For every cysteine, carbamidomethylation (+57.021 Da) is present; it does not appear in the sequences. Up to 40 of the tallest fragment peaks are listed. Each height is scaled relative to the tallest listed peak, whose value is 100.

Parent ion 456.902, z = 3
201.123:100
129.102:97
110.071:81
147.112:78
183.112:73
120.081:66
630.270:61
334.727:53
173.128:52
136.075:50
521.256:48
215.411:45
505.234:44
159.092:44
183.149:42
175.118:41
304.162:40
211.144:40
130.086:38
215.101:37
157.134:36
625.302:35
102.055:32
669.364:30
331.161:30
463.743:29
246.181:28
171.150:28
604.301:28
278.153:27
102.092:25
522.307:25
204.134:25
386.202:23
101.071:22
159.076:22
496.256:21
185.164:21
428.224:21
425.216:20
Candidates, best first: {"EVVDAWNHLTGK": "99%"}
Modifications: none
Formula: C61H93N17O19
Theoretical neutral mass: 1367.6834 Da
Matched intensity: 37%
Precursor neutral mass: 1367.684 Da
Stretches of unproven order: E1-V3, N7-T10
Interpreted peaks: 147.112: y1, 204.134: y2, 669.364: y6, 428.224: y7 2+, 463.743: y8 2+, 521.256: y9 2+, 129.102: y1-H2O, 130.086: y1-NH3, 102.055: a1, 201.123: a2, 110.071: Imm-H, 159.092: Imm-W

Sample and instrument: The proteins were cleaved with trypsin. MS/MS on Q Exactive HF-X, fragmentation by HCD.